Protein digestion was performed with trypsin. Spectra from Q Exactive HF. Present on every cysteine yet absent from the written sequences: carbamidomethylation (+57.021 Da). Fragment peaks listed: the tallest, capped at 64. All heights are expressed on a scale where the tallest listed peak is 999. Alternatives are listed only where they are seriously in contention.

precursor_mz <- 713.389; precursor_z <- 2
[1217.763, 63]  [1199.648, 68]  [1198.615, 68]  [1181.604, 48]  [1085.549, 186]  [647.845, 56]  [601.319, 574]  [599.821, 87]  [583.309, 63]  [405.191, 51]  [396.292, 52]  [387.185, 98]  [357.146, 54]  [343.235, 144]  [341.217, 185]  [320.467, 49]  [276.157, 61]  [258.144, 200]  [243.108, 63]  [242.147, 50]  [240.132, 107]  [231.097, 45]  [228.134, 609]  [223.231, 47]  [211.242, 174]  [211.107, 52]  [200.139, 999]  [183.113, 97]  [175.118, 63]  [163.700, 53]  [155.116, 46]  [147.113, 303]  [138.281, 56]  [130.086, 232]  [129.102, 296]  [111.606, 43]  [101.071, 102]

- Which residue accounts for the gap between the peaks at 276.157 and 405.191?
  The separation is 129.034, consistent with glutamate (E) at residue mass 129.043.

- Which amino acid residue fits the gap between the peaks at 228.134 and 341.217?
  A difference of 113.083 is observed; it matches leucine or isoleucine (L/I), residue mass 113.084.

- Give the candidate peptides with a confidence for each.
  {"NLLNNQKPVEEK": "99%"}

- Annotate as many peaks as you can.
  101.07 immonium Q; 129.10 y(1)-H2O+; 130.09 y(1)-NH3+; 147.11 y(1)+; 200.14 a(2)+; 211.11 b(2)-NH3+; 228.13 b(2)+; 243.11 internal-NQ; 258.14 y(2)-H2O+; 276.16 y(2)+; 341.22 b(3)+; 357.15 internal-NNQ; 387.19 y(3)-H2O+; 405.19 y(3)+; 583.31 y(5)-H2O+; 599.82 y(10)++; 601.32 y(5)+; 647.85 y(11)-NH3++; 1085.55 y(9)+; 1181.60 y(10)-NH3+; 1198.62 y(10)+

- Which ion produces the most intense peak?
  m/z 200.139 represents a(2)+, namely the first 2 residues (NL), charge 1+, minus CO.

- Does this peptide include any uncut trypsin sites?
  None.

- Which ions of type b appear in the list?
  b2 and b3.